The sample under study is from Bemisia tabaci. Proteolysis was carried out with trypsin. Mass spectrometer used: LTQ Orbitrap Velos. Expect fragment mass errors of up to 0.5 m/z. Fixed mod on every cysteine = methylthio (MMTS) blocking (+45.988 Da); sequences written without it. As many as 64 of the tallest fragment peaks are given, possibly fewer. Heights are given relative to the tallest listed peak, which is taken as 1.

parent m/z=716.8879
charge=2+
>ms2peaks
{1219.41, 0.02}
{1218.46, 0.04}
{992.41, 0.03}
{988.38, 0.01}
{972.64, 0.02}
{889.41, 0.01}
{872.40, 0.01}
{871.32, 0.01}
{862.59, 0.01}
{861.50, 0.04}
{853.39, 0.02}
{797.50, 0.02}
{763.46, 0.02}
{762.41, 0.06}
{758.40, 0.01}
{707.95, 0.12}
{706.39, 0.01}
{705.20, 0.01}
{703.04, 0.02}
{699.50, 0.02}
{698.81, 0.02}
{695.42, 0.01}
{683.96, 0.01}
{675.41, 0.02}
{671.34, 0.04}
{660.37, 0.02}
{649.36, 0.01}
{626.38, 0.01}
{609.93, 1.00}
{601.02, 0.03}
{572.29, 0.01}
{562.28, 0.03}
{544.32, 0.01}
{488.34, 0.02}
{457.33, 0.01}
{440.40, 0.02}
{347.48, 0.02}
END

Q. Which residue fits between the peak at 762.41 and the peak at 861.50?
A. Here the gap is 99.09, a match for valine (V) with its residue mass of 99.07.

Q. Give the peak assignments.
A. 562.28 y5, 762.41 y7, 861.50 y8, 992.41 y9, 1218.46 y11, 609.93 y11^2, 671.34 b6, 601.02 y11-18^2, 707.95 prec-18^2, 763.46 y7 M+1, 862.59 y8 M+1, 1219.41 y11 M+1

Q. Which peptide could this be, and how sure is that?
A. LTPEMVSINTLSK (prob. 99%)